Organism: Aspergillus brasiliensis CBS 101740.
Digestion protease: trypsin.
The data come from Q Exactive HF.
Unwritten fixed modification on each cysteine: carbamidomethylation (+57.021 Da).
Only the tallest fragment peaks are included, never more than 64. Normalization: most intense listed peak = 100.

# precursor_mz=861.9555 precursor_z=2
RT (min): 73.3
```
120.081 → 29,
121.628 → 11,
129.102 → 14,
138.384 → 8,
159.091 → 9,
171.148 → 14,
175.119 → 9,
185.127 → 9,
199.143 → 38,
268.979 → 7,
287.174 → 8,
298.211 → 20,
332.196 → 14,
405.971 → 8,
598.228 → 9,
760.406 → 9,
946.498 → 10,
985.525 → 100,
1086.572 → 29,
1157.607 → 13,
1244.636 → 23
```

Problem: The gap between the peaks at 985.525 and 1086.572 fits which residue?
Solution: The gap amounts to 101.047; the matching residue is threonine (T) at residue mass 101.048.

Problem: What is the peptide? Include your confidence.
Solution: IAFFSATPQGGGVALMR
Estimated confidence: almost certain

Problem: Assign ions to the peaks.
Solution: imm F = 120.081, y1 = 175.119, b2 = 185.127, b3 = 332.196, y8 = 760.406, y10 = 985.525, y11 = 1086.572, y12 = 1157.607, y13 = 1244.636

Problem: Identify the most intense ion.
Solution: The peak at m/z 985.525 is assigned to y10, which represents the last 10 residues (PQGGGVALMR), charge 1+.